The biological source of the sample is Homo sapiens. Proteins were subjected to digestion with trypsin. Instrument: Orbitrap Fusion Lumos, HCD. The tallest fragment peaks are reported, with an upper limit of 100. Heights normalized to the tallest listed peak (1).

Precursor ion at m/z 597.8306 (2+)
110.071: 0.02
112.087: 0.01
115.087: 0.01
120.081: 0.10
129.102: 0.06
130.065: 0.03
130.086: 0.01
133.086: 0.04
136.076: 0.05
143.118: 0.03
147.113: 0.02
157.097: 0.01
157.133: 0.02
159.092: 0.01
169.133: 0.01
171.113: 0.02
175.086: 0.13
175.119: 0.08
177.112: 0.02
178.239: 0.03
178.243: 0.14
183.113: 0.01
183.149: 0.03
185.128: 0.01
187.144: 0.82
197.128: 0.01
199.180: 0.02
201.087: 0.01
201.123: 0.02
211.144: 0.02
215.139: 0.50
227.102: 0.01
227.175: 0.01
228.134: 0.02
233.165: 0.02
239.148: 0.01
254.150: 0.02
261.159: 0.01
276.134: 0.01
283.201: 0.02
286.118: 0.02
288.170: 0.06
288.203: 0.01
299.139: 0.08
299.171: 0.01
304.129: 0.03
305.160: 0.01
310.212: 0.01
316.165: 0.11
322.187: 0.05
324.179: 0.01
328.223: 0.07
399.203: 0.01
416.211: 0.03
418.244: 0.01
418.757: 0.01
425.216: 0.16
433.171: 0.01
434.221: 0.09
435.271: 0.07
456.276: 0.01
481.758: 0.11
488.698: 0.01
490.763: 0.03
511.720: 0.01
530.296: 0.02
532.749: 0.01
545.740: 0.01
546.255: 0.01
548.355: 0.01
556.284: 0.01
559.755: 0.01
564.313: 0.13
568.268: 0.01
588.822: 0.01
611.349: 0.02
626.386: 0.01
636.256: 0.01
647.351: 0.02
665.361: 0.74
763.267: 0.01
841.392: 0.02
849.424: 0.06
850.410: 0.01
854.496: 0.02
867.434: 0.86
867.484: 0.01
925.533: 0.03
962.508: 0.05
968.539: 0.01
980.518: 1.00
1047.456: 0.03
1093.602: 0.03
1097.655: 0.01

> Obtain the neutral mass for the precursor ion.
Taking the proton mass 1.00728 off the m/z and then multiplying by 2 gives 1193.647 Da.

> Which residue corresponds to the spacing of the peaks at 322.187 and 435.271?
With a residue mass of 113.084, leucine or isoleucine (L/I) matches the gap of 113.084.

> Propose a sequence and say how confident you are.
TLLW(+15.99)TELFR (confidence 0.90)

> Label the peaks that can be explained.
112.087 immonium R-NH3 | 120.081 immonium F | 159.092 immonium W | 175.119 y1 | 187.144 a2 | 197.128 b2-H2O | 199.180 internal-LL-CO | 215.139 b2 | 227.175 internal-LL | 233.165 internal-LF-CO | 261.159 internal-LF | 276.134 internal-W(+15.99)T-CO | 286.118 internal-W(+15.99)T-H2O | 288.170 internal-LW(+15.99)-CO | 304.129 internal-W(+15.99)T | 305.160 y2-NH3 | 310.212 b3-H2O | 316.165 internal-LW(+15.99) | 322.187 y2 | 324.179 y5-H2O++ | 328.223 b3 | 418.244 y3-NH3 | 425.216 y6-H2O++ | 433.171 internal-W(+15.99)TE | 434.221 y6++ | 435.271 y3 | 481.758 y7-H2O++ | 490.763 y7++ | 530.296 b4 | 546.255 internal-LW(+15.99)TE | 564.313 y4 | 588.822 prec-H2O++ | 647.351 y5-H2O | 665.361 y5 | 849.424 y6-H2O | 850.410 y6-NH3 | 867.434 y6 | 962.508 y7-H2O | 980.518 y7 | 1093.602 y8